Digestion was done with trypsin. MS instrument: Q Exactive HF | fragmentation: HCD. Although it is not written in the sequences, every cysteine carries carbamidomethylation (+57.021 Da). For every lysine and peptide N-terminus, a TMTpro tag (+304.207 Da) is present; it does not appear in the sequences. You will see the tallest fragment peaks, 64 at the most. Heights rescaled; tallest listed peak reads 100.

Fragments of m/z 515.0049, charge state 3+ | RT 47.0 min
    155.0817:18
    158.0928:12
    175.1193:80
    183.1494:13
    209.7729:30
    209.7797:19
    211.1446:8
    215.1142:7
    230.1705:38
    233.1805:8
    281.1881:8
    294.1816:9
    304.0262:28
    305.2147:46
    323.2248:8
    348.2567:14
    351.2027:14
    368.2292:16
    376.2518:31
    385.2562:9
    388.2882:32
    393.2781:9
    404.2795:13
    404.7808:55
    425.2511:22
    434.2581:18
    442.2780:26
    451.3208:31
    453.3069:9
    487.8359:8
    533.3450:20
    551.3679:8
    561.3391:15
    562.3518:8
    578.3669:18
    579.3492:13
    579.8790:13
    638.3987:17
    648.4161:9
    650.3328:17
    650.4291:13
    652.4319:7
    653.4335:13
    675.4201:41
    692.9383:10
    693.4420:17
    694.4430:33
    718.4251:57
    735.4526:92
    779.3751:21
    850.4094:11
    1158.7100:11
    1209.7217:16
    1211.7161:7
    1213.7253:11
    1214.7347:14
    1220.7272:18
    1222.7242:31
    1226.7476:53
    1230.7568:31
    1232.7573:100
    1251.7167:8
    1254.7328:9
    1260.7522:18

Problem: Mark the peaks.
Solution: y1 +R at 175.1193, y3 +PL at 385.2562, y4 +G at 442.2780, y6 +PV at 638.3987, y7 +P at 735.4526, y7++ at 368.2292, b1 +A at 376.2518, b2++ +K at 404.7808, b3++ +P at 453.3069, b5++ +PV at 551.3679, b6++ +G at 579.8790, y1-NH3 at 158.0928, y4-NH3 at 425.2511, y7-NH3 at 718.4251, a1 at 348.2567, int. PPV at 294.1816, int. PPVG at 351.2027, int. PPVGPL at 561.3391, cleaved tag at 305.2147

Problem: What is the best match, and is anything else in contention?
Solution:
1. AKPPVGPLR, 0.99

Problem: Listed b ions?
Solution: b1, b2, b3, b5 and b6.

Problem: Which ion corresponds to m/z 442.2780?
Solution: The annotation at m/z 442.2780 is y4, which stands for the last 4 residues (GPLR), charge 1+.

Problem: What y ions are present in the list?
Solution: y1, y3, y4, y6 and y7.

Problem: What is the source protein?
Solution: Pyrethroid hydrolase Ces2a (Ces2a, Q8K3R0), residues 64 to 72; the same sequence is also encoded elsewhere (other genes: 6).